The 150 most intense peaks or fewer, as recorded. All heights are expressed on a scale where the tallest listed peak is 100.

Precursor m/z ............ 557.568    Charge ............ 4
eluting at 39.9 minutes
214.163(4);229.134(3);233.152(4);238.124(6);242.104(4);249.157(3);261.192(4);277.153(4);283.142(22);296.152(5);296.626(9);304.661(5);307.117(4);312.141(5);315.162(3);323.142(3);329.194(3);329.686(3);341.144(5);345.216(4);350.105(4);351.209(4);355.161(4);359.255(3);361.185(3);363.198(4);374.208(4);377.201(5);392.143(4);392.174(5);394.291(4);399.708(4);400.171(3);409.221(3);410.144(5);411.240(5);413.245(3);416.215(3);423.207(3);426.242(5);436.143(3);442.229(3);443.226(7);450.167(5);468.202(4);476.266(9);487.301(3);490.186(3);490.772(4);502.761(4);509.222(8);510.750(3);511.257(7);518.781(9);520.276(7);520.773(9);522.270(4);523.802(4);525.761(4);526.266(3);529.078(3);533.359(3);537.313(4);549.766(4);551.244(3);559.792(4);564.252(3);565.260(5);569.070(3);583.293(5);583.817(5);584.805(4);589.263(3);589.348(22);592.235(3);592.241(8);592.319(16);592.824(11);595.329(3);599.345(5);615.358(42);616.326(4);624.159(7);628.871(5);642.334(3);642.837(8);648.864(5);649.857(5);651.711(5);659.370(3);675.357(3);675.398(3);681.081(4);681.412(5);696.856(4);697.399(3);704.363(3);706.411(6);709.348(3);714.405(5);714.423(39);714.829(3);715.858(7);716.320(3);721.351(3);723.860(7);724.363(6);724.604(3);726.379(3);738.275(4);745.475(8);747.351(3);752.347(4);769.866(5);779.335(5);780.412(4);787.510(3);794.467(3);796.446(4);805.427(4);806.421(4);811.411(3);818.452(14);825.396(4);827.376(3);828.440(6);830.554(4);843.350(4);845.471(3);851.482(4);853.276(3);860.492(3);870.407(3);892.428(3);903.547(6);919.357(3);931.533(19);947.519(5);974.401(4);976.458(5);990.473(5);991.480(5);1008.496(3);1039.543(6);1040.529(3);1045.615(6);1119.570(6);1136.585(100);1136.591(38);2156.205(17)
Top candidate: ADAPRPPLLLFGAGHVGQAIAR (0.99)
Mods: none; Chemical formula: C101H163N31O26; Bonds covered: 11 of 21; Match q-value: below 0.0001; Source protein: Xanthine dehydrogenase accessory protein XdhC (CCNA_02700, A0A0H3C9S7); Protein positions: 173-194; Observed mass: 2226.243 Da; Residues whose order the peaks leave open: D2-P4, P7-L8, G12-G14, G17-R22
Annotated peaks: b6++ = 304.661, b4 = 355.161, y4-NH3 = 413.245, y8++ = 426.242, b5 = 511.257, y11++ = 518.781, y12++ = 592.319, y12++ isotope = 592.824, y6 = 615.358, y13++ = 648.864, y7-NH3 = 697.399, y7 = 714.423, b8 = 818.452, y8 = 851.482, b9 = 931.533, y21 = 2156.205

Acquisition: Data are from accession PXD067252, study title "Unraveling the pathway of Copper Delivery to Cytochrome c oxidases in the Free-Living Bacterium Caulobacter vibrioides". Source organism: Caulobacter vibrioides NA1000. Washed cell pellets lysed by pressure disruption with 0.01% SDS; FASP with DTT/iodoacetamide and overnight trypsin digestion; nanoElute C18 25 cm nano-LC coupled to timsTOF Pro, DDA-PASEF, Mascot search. The sample: strain: NA1000; material: whole cells. Digestion: trypsin. Analysis was carried out on timsTOF Pro.